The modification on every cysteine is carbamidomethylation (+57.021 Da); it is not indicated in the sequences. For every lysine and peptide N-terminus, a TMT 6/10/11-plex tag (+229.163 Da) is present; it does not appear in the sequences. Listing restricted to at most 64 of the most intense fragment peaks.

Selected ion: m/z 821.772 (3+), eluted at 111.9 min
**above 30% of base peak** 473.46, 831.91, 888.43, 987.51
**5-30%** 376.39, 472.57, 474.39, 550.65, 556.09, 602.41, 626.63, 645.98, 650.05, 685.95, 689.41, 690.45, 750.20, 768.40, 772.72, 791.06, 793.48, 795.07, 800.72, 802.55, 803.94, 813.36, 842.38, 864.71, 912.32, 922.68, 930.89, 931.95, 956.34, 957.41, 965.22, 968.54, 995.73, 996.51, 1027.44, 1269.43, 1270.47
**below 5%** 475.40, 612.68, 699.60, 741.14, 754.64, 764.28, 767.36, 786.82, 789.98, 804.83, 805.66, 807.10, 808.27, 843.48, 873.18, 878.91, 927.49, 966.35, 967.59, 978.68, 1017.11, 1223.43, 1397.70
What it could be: {"IEVGDVNPSETQYISEPK": "almost certain, 99%"}
Elemental formula: C103[13C]8H177N23[15N]2O37
Monoisotopic mass: 2462.2946 Da
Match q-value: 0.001
Protein match: Ubiquitin carboxyl-terminal hydrolase 48 (USP48, Q86UV5)
Protein positions: 822-839
Measured neutral mass: 2462.294 Da
Fragment assignments:
- 376.39: y1
- 473.46: y2
- 474.39: y2 13C
- 602.41: y3
- 685.95: b11++
- 689.41: y4
- 690.45: y4 13C
- 754.64: y11++
- 802.55: y5
- 831.91: b13++
- 842.38: b6
- 843.48: b6 13C
- 888.43: b14++
- 922.68: b15-H2O++
- 931.95: b15++
- 956.34: b7
- 957.41: b7 13C
- 1269.43: b10
- 1270.47: b10 13C

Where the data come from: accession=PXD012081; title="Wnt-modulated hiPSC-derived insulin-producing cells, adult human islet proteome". The sample was sourced from Homo sapiens. Recorded for this sample: run type: fraction series; material: hiPSC-derived pancreatic endocrine cells and adult pancreatic islets (mixed in TMT pool); extract: basic pH reversed-phase peptide fraction. Protease used: trypsin. MS2 spectra: CID, acquired on Orbitrap Fusion. Fragment tolerance: 0.5 m/z.